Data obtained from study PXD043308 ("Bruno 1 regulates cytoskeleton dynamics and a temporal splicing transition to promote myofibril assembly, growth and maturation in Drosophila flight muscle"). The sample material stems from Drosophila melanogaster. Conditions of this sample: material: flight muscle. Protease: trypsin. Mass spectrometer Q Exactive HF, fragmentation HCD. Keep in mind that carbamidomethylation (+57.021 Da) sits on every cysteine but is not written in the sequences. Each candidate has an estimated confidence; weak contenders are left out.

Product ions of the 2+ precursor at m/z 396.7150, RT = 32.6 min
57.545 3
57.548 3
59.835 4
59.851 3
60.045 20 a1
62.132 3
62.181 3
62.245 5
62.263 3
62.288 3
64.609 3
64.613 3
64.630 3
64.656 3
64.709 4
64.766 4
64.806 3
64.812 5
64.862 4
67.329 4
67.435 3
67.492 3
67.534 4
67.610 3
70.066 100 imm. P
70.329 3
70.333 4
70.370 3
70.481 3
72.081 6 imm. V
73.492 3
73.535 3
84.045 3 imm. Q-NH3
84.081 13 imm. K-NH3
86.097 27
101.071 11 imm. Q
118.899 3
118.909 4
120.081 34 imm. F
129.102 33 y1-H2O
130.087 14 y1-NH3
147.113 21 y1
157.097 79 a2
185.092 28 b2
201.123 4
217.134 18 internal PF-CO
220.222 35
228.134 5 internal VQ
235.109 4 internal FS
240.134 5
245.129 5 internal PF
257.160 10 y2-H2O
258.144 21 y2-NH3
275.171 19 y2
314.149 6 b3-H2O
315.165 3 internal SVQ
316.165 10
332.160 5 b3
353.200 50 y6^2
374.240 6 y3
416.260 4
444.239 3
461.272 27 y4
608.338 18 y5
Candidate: SPFSVQK (99%)
Modifications: none; Calculated mass: 791.4178 Da; Precursor error: -2.9 ppm; Intensity explained: 74%; Backbone bonds with an ion: 6 of 6; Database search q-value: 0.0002; Taxon: Drosophila melanogaster; Measured neutral mass: 791.415 Da; Residues whose order the peaks leave open: none